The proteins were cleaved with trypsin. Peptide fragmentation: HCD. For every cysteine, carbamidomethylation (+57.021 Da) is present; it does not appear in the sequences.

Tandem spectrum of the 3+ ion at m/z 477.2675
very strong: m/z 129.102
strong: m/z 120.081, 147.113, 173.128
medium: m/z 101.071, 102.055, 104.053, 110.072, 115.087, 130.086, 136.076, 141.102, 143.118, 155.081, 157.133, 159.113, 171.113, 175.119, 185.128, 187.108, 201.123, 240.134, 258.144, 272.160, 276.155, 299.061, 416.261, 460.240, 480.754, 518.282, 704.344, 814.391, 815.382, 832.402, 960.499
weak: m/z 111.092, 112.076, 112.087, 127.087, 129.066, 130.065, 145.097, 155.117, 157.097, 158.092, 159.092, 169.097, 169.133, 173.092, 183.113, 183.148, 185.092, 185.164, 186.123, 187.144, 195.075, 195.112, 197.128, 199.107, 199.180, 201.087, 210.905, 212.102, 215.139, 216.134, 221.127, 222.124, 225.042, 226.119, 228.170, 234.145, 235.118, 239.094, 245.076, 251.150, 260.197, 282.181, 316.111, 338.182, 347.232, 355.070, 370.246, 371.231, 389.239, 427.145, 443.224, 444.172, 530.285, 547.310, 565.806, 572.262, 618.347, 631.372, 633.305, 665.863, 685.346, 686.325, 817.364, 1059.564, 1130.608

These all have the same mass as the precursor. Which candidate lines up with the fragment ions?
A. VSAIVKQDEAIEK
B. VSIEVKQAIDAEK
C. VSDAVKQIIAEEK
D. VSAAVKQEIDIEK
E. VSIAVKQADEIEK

Best fit: E
How many b and y ions match? 13 for A, 6 for B, 4 for C, 6 for D and 16 for E.

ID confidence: 0.99
Ion assignments: 101.071 (imm Q), 102.055 (imm E), 129.102 (y1-H2O), 130.086 (y1-NH3), 147.113 (y1), 159.113 (a2), 169.097 (b2-H2O), 187.108 (b2), 258.144 (y2-H2O), 272.160 (internal-SIA), 276.155 (y2), 282.181 (b3-H2O), 371.231 (b4), 389.239 (y3), 443.224 (internal-KQAD), 444.172 (internal-QADE), 480.754 (y8 2+), 518.282 (y4), 530.285 (y9 2+), 565.806 (y10 2+), 633.305 (y5), 665.863 (y12 2+), 704.344 (y6), 814.391 (y7-H2O), 815.382 (y7-NH3), 832.402 (y7), 960.499 (y8), 1059.564 (y9), 1130.608 (y10)